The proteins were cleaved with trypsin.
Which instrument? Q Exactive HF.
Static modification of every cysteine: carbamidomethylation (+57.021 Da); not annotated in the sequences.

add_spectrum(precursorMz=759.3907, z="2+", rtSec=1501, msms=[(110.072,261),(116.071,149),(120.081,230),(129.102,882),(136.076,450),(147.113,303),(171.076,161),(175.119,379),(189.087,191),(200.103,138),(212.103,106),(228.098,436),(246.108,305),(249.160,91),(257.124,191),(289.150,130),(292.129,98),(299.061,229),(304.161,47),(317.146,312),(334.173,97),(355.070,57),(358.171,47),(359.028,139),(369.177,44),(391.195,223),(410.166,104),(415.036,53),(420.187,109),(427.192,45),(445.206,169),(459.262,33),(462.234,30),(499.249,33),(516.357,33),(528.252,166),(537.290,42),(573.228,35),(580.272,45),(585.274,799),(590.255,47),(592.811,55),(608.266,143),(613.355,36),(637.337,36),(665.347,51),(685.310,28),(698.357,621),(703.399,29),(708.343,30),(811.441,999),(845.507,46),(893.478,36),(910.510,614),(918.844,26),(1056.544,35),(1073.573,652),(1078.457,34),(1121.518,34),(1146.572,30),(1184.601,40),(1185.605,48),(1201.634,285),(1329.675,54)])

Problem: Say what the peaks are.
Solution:
110.072 → Imm-H
136.076 → Imm-Y
171.076 → b2-H2O
175.119 → y1
189.087 → b2
200.103 → AQ internal
228.098 → b3-H2O
246.108 → b3
257.124 → GAQ internal
289.150 → a4
292.129 → QY internal
304.161 → y2
317.146 → b4
358.171 → TGAQ internal
391.195 → y3
420.187 → GAQY internal
427.192 → b5-H2O
445.206 → b5
462.234 → AQYV internal
528.252 → y4
537.290 → y9²⁺
580.272 → a6
585.274 → y5
590.255 → b6-H2O
592.811 → y10-NH3²⁺
608.266 → b6
665.347 → y12²⁺
698.357 → y6
811.441 → y7
893.478 → y8-NH3
910.510 → y8
1056.544 → y9-NH3
1073.573 → y9
1184.601 → y10-NH3
1185.605 → y10-NH3 isotope
1201.634 → y10

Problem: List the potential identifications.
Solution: STGAQYVILGHSER, 0.99